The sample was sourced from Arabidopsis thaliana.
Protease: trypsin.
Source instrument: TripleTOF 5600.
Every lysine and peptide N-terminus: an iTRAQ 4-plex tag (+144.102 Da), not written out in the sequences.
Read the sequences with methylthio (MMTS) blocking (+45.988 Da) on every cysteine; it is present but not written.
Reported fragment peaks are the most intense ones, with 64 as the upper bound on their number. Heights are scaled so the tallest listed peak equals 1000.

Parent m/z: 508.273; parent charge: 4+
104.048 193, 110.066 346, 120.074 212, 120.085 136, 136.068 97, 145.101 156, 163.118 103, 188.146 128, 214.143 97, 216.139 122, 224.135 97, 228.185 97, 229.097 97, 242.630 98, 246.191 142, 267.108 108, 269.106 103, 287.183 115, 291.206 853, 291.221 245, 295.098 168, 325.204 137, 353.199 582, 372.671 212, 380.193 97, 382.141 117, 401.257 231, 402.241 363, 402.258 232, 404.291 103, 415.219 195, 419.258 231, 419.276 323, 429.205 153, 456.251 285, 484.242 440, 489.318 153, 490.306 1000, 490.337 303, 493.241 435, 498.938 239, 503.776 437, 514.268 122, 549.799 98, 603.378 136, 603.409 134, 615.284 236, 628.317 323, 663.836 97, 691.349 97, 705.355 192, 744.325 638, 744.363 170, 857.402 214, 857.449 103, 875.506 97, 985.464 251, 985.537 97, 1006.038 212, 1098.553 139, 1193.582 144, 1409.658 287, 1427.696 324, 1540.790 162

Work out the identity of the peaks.
419.276 -> y(2), 490.306 -> y(3), 353.199 -> b(2), 484.242 -> b(3), 242.630 -> b(3)(2+), 615.284 -> b(4), 744.325 -> b(5), 372.671 -> b(5)(2+), 857.402 -> b(6), 429.205 -> b(6)(2+), 985.464 -> b(7), 493.241 -> b(7)(2+), 1098.553 -> b(8), 663.836 -> b(11)(2+), 1427.696 -> b(12), 1540.790 -> b(13), 402.241 -> y(2)-17, 1409.658 -> b(12)-18, 705.355 -> b(12)-18(2+), 456.251 -> a(3), 503.776 -> precursor-18(4+), 269.106 -> int. HM

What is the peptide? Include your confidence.
AHMMEIQINGGTIAQK (very strong)

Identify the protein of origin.
Large ribosomal subunit protein uL3z (ARP1, P17094), residues 179 to 194 (shared; other genes: 6).

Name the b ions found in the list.
b2, b3, b4, b5, b6, b7, b8, b11, b12 and b13.